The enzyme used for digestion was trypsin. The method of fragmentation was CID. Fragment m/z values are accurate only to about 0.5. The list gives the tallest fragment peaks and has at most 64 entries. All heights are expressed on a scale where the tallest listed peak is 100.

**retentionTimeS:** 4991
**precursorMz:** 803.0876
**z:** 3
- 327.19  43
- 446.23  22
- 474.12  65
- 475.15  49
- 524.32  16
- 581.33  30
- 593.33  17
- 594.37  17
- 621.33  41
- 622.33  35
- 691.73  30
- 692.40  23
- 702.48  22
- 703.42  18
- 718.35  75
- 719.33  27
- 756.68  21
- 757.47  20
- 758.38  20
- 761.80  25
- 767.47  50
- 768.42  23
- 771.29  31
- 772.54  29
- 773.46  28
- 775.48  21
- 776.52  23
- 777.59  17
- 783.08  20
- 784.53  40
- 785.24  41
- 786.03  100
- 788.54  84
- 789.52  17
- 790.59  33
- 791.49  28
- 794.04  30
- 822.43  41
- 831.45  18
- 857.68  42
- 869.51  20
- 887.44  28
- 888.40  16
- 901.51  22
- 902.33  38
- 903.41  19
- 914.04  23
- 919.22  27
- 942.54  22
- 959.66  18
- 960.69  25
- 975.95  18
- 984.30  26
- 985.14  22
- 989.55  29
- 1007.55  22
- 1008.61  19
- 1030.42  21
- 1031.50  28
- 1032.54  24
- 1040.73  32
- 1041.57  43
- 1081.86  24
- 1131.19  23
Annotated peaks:
- 327.19: b3
- 524.32: y4
- 581.33: y5
- 784.53: b15-H2O++
- 822.43: y8
- 857.68: b17++
- 914.04: b18++
- 942.54: b19++
- 989.55: y10-H2O
- 1007.55: y10
- 1040.73: b21-H2O++ or y20++
- 1131.19: b22++
Interpretation: NLVLGSC(cam)EILETAGQGALGTLYK - 0.90
Mods: carbamidomethylation on C7
Molecular formula: C105H175N27O35S
Precursor error: -2.3 ppm
Cleavages seen: 7 of 22
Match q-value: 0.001
Observed mass: 2406.241 Da
Order taken from the database: N1-V3, L4-A13, G14-Q15, G16-A17, T20-Y22